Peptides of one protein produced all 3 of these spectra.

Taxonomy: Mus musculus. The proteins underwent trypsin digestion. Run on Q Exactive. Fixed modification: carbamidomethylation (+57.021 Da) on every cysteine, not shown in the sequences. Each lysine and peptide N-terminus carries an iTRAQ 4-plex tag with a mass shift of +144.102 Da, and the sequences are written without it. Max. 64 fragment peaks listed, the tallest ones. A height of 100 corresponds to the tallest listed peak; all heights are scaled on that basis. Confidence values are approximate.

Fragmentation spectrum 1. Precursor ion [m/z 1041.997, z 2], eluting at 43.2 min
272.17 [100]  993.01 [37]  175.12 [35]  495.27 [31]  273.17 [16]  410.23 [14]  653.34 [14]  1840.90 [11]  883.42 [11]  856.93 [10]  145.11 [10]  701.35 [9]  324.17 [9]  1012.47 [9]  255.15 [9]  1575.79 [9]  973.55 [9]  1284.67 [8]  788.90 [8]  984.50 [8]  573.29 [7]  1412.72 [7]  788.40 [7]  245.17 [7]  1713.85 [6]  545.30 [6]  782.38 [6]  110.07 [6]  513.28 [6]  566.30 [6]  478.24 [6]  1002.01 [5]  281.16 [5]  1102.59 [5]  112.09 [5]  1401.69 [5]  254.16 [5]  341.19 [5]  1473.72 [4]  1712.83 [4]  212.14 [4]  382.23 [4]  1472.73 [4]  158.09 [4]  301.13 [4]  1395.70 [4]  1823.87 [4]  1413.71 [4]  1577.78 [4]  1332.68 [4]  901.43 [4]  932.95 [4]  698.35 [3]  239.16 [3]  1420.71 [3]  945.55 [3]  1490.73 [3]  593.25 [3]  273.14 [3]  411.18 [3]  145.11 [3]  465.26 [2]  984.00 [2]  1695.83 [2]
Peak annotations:
m/z 175.12: y1
m/z 272.17: y2
m/z 593.25: y5
m/z 273.17: b1
m/z 410.23: b2
m/z 573.29: b3
m/z 701.35: b4
m/z 973.55: b5
m/z 1102.59: b6
m/z 1332.68: b8
m/z 1490.73: b10
m/z 158.09: y1-NH3
m/z 254.16: y2-H2O
m/z 255.15: y2-NH3
m/z 341.19: y3-H3PO4
m/z 495.27: y5-H3PO4
m/z 566.30: y6-H3PO4
m/z 653.34: y7-H3PO4
m/z 782.38: y8-H3PO4
m/z 883.42: y9-H3PO4
m/z 1012.47: y10-H3PO4
m/z 1284.67: y11-H3PO4
m/z 1412.72: y12-H3PO4
m/z 1575.79: y13-H3PO4
m/z 788.40: y13-H3PO4++
m/z 1712.83: y14-H3PO4
m/z 856.93: y14-H3PO4++
m/z 1401.69: b9-H2O
m/z 1472.73: b10-H2O
m/z 1473.72: b10-NH3
m/z 1713.85: b13-H3PO4
m/z 245.17: a1
m/z 382.23: a2
m/z 545.30: a3
m/z 945.55: a5
m/z 993.01: precursor-H3PO4++
m/z 273.14: HY-CO internal
m/z 301.13: HY internal
m/z 110.07: immonium H
m/z 112.09: immonium R-NH3
m/z 145.11: whole tag
m/z 788.90: y13-H3PO4++ 13C
Putative peptide: QHYQKETESAPGS[+79.9663]PR
Certainty: 99%
Other possibilities: none

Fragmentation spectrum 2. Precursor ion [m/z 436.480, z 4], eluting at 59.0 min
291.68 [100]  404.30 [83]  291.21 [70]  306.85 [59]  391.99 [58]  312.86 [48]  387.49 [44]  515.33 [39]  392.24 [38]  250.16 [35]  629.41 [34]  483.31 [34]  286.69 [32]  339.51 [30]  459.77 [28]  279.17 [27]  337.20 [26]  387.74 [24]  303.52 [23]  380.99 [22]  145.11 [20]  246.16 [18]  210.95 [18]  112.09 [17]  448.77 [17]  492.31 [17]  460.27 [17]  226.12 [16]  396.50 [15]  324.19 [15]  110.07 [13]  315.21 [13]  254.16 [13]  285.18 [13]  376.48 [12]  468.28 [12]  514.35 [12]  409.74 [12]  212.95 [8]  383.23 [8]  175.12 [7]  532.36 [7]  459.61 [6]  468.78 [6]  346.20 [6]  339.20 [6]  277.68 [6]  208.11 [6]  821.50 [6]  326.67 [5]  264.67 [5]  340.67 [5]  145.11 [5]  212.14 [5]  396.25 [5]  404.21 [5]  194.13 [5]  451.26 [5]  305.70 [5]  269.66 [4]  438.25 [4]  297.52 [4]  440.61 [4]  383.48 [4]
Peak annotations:
m/z 291.21: y1
m/z 404.30: y2
m/z 532.36: y3
m/z 629.41: y4
m/z 315.21: y4++
m/z 246.16: b1
m/z 250.16: b3++
m/z 340.67: b4++
m/z 514.35: y3-H2O
m/z 515.33: y3-NH3
m/z 483.31: y7-H3PO4++
m/z 291.68: b4-H3PO4++
m/z 339.20: PQL internal
m/z 112.09: immonium R-NH3
m/z 145.11: whole tag
Putative peptide: TPRT[+79.9663]PRT[+79.9663]PQLK
Certainty: 99%
Other possibilities: none

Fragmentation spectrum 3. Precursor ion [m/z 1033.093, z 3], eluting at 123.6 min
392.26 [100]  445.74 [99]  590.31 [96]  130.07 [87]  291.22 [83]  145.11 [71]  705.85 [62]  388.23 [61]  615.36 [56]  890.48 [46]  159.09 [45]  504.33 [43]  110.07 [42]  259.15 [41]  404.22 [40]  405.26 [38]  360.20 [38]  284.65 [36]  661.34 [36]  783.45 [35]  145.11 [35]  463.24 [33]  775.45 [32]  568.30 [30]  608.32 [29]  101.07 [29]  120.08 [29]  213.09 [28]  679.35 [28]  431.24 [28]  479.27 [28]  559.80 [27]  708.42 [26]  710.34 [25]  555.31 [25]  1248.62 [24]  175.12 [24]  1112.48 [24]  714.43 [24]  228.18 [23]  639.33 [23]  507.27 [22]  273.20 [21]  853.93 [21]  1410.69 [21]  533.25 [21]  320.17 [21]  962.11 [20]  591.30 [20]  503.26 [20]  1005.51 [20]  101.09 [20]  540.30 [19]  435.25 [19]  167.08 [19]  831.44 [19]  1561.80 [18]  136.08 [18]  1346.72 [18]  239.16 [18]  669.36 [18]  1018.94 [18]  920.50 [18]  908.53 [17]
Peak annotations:
m/z 291.22: y1
m/z 405.26: y2
m/z 504.33: y3
m/z 775.45: y5
m/z 388.23: y5++
m/z 890.48: y6
m/z 445.74: y6++
m/z 1005.51: y7
m/z 503.26: y7++
m/z 559.80: y8++
m/z 1410.69: y10
m/z 705.85: y10++
m/z 259.15: b1
m/z 360.20: b2
m/z 507.27: b3
m/z 608.32: b4
m/z 679.35: b5
m/z 273.20: y1-H2O
m/z 590.31: b4-H2O
m/z 661.34: b5-H2O
m/z 479.27: a3
m/z 120.08: immonium F
m/z 136.08: immonium Y
m/z 159.09: immonium W
m/z 145.11: whole tag
Putative peptide: NTFTAWS[+79.9663]EEDS[+79.9663]DYEIDDRDVNK
Certainty: 95%
Other possibilities: none

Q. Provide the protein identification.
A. La-related protein 1 (Larp1, Q6ZQ58).

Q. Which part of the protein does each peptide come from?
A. QHYQKETESAPGSPR (486-500), NTFTAWSEEDSDYEIDDRDVNK (598-619), TPRTPRTPQLK (759-769).

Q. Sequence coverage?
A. They cover 4% of the protein, 48 of its 1072 residues.